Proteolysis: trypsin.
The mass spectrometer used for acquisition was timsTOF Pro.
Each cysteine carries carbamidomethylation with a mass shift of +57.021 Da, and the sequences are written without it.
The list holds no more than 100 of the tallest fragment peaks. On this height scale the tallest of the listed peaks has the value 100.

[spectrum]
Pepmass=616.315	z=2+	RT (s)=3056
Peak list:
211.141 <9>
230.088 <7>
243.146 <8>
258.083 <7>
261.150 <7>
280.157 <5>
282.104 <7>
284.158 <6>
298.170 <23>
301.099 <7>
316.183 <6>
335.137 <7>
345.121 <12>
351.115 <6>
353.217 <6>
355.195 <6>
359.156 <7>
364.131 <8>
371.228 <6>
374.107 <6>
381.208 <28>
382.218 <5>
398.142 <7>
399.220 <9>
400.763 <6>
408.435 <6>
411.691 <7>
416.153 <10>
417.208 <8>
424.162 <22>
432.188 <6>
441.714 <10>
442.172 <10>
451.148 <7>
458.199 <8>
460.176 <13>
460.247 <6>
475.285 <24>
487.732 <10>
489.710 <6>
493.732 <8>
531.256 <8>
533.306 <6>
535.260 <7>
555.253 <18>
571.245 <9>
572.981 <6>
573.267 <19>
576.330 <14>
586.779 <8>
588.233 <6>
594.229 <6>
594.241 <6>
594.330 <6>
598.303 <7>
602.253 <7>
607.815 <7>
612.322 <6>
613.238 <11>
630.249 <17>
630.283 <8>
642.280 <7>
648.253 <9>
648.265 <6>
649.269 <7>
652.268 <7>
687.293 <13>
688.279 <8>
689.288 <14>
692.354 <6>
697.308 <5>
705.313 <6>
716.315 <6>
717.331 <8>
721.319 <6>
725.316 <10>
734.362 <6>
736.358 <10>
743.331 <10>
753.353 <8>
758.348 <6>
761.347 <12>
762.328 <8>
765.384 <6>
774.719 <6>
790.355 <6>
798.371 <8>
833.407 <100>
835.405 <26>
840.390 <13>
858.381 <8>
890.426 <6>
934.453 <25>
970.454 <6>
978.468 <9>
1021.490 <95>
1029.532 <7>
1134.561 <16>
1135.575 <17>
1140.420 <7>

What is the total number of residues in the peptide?
Residue count: 11.

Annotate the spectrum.
| m/z | ion |
|---|---|
| 261.150 | y2 +NK |
| 475.285 | y4 +TI |
| 576.330 | y5 +T |
| 736.358 | y6 +C |
| 833.407 | y7 +P |
| 417.208 | y7^2+ |
| 934.453 | y8 +T |
| 1021.490 | y9 +S |
| 1134.561 | y10 +I |
| 211.141 | b2 +PI |
| 298.170 | b3 +S |
| 399.220 | b4 +T |
| 858.381 | b8 |
| 280.157 | y5-17^2+ |
| 381.208 | b4-18 |
| 840.390 | b8-18 |
| 371.228 | a4 |
| 316.183 | int(TTI) |
| 573.267 | int(PCTTI) |

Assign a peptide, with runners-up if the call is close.
PISTPCTTINK
Probability correct: 0.99
Lower-ranked matches: none

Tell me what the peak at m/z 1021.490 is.
For m/z 1021.490, the assignment is y9: the last 9 residues (STPCTTINK), charge 1+.

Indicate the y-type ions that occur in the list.
y2, y4, y5, y6, y7, y8, y9 and y10.

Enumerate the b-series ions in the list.
b2, b3, b4 and b8.

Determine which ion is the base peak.
The annotation at m/z 833.407 is y7, which stands for the last 7 residues (PCTTINK), charge 1+.